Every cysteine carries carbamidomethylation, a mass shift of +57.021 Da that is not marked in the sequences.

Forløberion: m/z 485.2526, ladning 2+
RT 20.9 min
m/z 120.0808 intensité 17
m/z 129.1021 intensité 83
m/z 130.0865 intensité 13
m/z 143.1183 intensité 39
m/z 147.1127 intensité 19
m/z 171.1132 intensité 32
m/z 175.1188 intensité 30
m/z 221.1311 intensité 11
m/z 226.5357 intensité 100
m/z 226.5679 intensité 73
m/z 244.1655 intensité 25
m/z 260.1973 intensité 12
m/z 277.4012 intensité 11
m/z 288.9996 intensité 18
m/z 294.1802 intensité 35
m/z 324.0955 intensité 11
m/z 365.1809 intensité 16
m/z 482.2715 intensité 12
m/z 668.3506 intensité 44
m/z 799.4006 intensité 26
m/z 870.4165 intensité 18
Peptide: VAMWTHPK 99%
Modified residues: none
Formula: C45H68N12O10S
Theoretical neutral mass: 968.4902 Da
Precursor error: +0.5 ppm
Fragment assignments:
y1-H2O 129.10
y5 668.35
a2 143.12
b2 171.11
y2 244.17
y1 147.11
y1-NH3 130.09
y4 482.27

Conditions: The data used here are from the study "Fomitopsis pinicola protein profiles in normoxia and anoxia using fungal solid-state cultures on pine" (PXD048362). Origin (species): Fomitopsis pinicola. Protease for the digest: trypsin. Acquisition was done on Orbitrap Exploris 480.